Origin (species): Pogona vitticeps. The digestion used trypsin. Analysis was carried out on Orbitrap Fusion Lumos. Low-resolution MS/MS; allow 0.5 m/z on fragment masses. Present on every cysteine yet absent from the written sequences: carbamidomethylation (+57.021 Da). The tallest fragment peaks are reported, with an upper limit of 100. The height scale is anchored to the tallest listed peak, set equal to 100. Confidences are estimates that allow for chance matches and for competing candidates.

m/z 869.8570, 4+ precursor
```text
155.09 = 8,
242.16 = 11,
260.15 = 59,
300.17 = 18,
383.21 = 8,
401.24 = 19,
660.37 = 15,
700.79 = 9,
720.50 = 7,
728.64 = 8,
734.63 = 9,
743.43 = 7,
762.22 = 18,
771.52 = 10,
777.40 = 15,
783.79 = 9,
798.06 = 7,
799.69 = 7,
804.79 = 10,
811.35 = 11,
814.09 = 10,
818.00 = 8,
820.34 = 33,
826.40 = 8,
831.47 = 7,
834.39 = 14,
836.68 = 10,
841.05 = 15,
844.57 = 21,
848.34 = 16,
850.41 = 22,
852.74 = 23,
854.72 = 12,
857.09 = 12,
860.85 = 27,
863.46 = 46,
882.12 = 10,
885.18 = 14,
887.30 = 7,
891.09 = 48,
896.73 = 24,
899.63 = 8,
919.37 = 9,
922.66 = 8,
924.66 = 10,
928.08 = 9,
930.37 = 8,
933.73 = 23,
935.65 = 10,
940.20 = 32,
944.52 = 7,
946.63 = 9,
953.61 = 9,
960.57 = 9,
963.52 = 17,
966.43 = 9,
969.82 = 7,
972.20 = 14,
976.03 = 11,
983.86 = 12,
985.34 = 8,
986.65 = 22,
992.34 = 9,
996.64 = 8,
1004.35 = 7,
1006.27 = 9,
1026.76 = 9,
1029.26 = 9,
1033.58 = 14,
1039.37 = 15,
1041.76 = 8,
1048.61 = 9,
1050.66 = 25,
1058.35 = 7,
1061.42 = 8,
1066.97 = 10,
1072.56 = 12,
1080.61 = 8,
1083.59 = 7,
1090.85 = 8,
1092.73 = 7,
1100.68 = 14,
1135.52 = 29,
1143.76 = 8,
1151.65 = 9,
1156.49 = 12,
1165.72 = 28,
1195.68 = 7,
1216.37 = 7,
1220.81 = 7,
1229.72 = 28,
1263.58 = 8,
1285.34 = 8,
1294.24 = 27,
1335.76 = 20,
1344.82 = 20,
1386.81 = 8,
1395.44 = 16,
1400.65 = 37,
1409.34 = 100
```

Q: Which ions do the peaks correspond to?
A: 242.16 [y3-18] | 260.15 [y3] | 660.37 [y7] | 734.63 [b18^3+] | 820.34 [b20^3+] | 850.41 [b7] | 863.46 [b21^3+] | 940.20 [b23^3+] | 963.52 [b8] | 1050.66 [b17^2+] | 1135.52 [b10] | 1165.72 [b19^2+] | 1229.72 [b20^2+] | 1263.58 [b11] | 1294.24 [b21^2+] | 1335.76 [b22-18^2+] | 1344.82 [b22^2+] | 1409.34 [b23^2+]

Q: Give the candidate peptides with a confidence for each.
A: FRQGNCSLGDKCCYSHETEQETEPSDTPGS, 99%

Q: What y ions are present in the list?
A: y3 and y7.

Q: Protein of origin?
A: tRNA (guanine(26)-N(2))-dimethyltransferase (TRMT1, A0A6J0UA17), residues 659 to 688.

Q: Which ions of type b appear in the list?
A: b7, b8, b10, b11, b17, b18, b19, b20, b21, b22 and b23.